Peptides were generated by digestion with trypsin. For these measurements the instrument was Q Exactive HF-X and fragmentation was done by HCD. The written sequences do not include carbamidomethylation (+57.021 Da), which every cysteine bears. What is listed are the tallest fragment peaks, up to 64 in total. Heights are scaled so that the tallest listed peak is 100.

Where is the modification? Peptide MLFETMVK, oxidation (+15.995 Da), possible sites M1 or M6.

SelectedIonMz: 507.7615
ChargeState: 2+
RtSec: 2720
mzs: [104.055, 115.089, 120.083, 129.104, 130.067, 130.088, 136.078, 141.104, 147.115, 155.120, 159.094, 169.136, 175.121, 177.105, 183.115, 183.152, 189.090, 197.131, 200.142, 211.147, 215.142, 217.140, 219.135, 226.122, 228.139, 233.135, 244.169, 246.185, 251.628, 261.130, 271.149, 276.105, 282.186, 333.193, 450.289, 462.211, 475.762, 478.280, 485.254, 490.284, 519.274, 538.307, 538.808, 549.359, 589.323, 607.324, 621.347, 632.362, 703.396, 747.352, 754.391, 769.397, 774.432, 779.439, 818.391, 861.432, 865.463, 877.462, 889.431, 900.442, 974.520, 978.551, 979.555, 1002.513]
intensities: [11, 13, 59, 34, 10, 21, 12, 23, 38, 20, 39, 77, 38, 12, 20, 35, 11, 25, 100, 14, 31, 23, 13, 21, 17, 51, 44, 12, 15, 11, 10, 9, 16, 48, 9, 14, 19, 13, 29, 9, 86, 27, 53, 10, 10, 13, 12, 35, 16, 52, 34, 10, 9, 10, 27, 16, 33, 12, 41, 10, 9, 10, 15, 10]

y4 at 478.280, y5 at 607.324 and y6 at 754.391 can be matched with the modification on M1, but not with it on M6. M1 is the site: M(ox)LFETMVK.

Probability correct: 98%
Peaks accounted for: [(104.055, "immonium M"), (120.083, "immonium F"), (129.104, "y1-18"), (130.088, "y1-17"), (147.115, "y1"), (197.131, "b2-64"), (233.135, "a2"), (246.185, "y2"), (261.130, "b2"), (475.762, "parent-64^2"), (478.280, "y4"), (607.324, "y5"), (754.391, "y6")]